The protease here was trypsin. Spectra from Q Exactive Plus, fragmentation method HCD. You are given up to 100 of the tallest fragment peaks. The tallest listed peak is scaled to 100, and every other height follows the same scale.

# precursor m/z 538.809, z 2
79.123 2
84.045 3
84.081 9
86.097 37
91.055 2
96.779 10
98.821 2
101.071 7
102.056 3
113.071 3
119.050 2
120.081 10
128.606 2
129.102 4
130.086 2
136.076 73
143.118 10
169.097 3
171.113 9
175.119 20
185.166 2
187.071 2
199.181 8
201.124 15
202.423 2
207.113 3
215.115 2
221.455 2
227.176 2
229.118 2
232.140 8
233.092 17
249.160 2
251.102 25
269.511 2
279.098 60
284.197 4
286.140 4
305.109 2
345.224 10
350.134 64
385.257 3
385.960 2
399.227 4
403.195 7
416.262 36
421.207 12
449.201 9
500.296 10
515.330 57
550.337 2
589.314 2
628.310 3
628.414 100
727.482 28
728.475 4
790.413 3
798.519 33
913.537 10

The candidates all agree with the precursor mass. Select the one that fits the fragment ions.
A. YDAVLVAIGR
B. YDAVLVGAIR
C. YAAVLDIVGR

YDAVLVAIGR, labeled A. b and y ions that find a matching peak: 12 for A, 10 for B and 3 for C.

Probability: 99%
Labelled peaks:
| m/z | ion |
|---|---|
| 86.097 | L/I immonium |
| 136.076 | Y immonium |
| 143.118 | int. AV-CO |
| 171.113 | int. AV |
| 175.119 | y1 |
| 187.071 | int. DA |
| 215.115 | y2-NH3 |
| 232.140 | y2 |
| 251.102 | a2 |
| 279.098 | b2 |
| 284.197 | int. AVL |
| 286.140 | int. DAV |
| 345.224 | y3 |
| 350.134 | b3 |
| 399.227 | int. DAVL |
| 416.262 | y4 |
| 421.207 | a4 |
| 449.201 | b4 |
| 515.330 | y5 |
| 628.414 | y6 |
| 727.482 | y7 |
| 798.519 | y8 |
| 913.537 | y9 |